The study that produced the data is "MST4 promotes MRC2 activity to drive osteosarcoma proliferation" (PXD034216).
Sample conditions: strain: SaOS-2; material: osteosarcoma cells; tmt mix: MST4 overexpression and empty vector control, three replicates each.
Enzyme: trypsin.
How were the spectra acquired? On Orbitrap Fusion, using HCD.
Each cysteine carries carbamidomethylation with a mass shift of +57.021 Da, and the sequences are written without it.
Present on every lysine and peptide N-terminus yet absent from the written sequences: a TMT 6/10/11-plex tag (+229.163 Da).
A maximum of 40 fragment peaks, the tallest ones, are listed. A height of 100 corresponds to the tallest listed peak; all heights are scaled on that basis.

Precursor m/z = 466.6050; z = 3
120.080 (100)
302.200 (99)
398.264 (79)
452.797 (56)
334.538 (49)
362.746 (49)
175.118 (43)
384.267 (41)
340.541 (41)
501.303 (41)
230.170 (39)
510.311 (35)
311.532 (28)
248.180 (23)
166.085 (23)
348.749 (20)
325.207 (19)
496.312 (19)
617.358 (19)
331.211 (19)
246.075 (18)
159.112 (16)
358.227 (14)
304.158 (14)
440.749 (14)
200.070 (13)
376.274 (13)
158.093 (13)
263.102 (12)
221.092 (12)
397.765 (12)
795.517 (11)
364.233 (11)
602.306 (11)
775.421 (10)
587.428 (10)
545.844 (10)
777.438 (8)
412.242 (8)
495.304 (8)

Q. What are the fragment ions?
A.
  166.085 y1
  587.428 b1
  362.746 b2++
  795.517 b3
  398.264 b3++
  510.311 b5++
  263.102 y2-NH3
  501.303 b5-H2O++
  120.080 imm(F)
  230.170 whole tag

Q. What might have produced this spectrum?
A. KHAHSVNF (confidence 98%)

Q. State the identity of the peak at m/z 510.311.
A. Identity of m/z 510.311: b5++ - the first 5 residues (KHAHS), charge 2+.

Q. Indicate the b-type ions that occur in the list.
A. b1, b2, b3 and b5.

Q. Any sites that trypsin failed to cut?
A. The peptide has 1, after K1.